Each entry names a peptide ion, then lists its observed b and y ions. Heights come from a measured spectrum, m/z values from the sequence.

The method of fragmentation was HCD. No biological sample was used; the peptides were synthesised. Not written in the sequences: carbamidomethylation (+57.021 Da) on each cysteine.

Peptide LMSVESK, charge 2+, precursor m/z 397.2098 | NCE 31
<pre>
1) 147.113/15 = y1
2) 234.145/50 = y2
3) 245.132/9 = b2
4) 363.187/21 = y3
5) 462.256/11 = y4
6) 549.288/100 = y5
7) 560.275/6 = b5
8) 680.328/45 = y6
</pre>

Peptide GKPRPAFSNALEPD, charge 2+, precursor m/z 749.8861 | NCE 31
<pre>
1) 134.045/5 = y1
2) 186.124/4 = b2
3) 231.098/100 = y2
4) 360.140/3 = y3
5) 439.278/2 = b4
6) 478.259/4 = b9++
7) 513.778/16 = b10++
8) 570.320/12 = b11++
9) 634.841/18 = b12++
10) 754.436/1 = b7
11) 955.511/3 = b9
12) 1026.548/6 = b10
13) 1139.632/9 = b11
14) 1268.675/43 = b12
15) 1313.648/2 = y12
</pre>

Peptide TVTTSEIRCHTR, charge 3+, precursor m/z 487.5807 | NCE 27
<pre>
1) 201.123/8 = b2
2) 421.724/2 = y6++
3) 529.762/3 = y8++
4) 580.285/7 = y9++
5) 630.809/100 = y10++
6) 680.344/3 = y11++
</pre>

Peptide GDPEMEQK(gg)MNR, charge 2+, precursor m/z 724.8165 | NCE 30
<pre>
1) 173.056/1 = b2
2) 175.119/6 = y1
3) 270.108/3 = b3
4) 289.162/7 = y2
5) 399.151/6 = b4
6) 420.202/11 = y3
7) 525.745/4 = y7++
8) 530.192/5 = b5
9) 590.266/2 = y8++
10) 638.792/100 = y9++
11) 659.234/5 = b6
12) 662.340/13 = y4
13) 790.399/18 = y5
14) 919.441/28 = y6
15) 1050.482/40 = y7
16) 1179.525/11 = y8
17) 1276.577/4 = y9
</pre>

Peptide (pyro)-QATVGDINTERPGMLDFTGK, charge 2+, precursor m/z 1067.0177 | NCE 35
<pre>
1) 147.113/40 = y1
2) 183.076/4 = b2
3) 204.134/100 = y2
4) 284.124/38 = b3
5) 305.182/84 = y3
6) 383.193/74 = b4
7) 440.214/26 = b5
8) 452.250/63 = y4
9) 555.241/40 = b6
10) 567.277/31 = y5
11) 668.325/7 = b7
12) 676.337/6 = y12++
13) 680.361/11 = y6
14) 733.359/7 = y13++
15) 789.901/44 = y14++
16) 847.414/15 = y15++
17) 875.925/14 = y16++
18) 883.416/8 = b9
19) 925.459/15 = y17++
20) 965.476/42 = y9
21) 1121.577/31 = y10
22) 1168.559/43 = b11
23) 1250.620/15 = y11
24) 1351.667/21 = y12
25) 1453.674/11 = b14
26) 1465.710/57 = y13
27) 1578.794/17 = y14
28) 1681.785/71 = b16
29) 1693.821/11 = y15
30) 1750.843/35 = y16
31) 1828.853/6 = b17
</pre>

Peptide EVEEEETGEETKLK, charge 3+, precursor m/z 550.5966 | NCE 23
<pre>
1) 147.113/2 = y1
2) 229.118/11 = b2
3) 260.197/2 = y2
4) 309.695/2 = y5++
5) 358.161/1 = b3
6) 402.727/15 = y7++
7) 453.251/28 = y8++
8) 489.340/2 = y4
9) 517.772/40 = y9++
10) 582.293/73 = y10++
11) 618.382/2 = y5
12) 646.814/94 = y11++
13) 711.336/100 = y12++
14) 760.870/3 = y13++
15) 804.446/3 = y7
16) 905.494/2 = y8
</pre>

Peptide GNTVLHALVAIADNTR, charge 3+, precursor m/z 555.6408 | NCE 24
<pre>
1) 172.072/5 = b2
2) 273.119/2 = b3
3) 276.167/1 = y2
4) 288.640/5 = y5++
5) 345.182/15 = y6++
6) 380.701/6 = y7++
7) 390.210/9 = y3
8) 403.730/4 = b8++
9) 430.235/3 = y8++
10) 453.264/6 = b9++
11) 488.782/19 = b10++
12) 505.237/42 = y4
13) 545.324/6 = b11++
14) 576.274/100 = y5
15) 580.843/1 = b12++
16) 590.825/3 = y11++
17) 622.331/2 = b6
18) 647.367/5 = y12++
19) 689.358/37 = y6
20) 693.368/5 = b7
21) 696.902/5 = y13++
22) 747.425/12 = y14++
23) 760.395/32 = y7
24) 806.452/15 = b8
25) 859.463/9 = y8
26) 905.520/16 = b9
27) 976.557/33 = b10
28) 1089.641/2 = b11
</pre>

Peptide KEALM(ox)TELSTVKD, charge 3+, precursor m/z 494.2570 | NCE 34
<pre>
1) 134.045/100 = y1
2) 258.145/22 = b2
3) 262.140/97 = y2
4) 295.154/28 = b5++
5) 329.182/16 = b3
6) 331.690/3 = y6++
7) 345.678/6 = b6++
8) 361.208/22 = y3
9) 396.211/9 = y7++
10) 410.199/3 = b7++
11) 442.266/81 = b4
12) 462.256/25 = y4
13) 549.288/66 = y5
14) 589.301/28 = b5
15) 662.372/56 = y6
16) 690.349/22 = b6
17) 791.415/9 = y7
18) 819.392/25 = b7
19) 892.462/6 = y8
20) 932.476/3 = b8
</pre>

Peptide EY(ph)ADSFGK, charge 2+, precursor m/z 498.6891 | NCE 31
<pre>
1) 147.113/26 = y1
2) 204.134/100 = y2
3) 351.203/41 = y3
4) 373.080/6 = b2
5) 438.235/59 = y4
6) 444.117/1 = b3
7) 553.262/38 = y5
8) 624.299/55 = y6
9) 646.176/1 = b5
10) 867.328/11 = y7
</pre>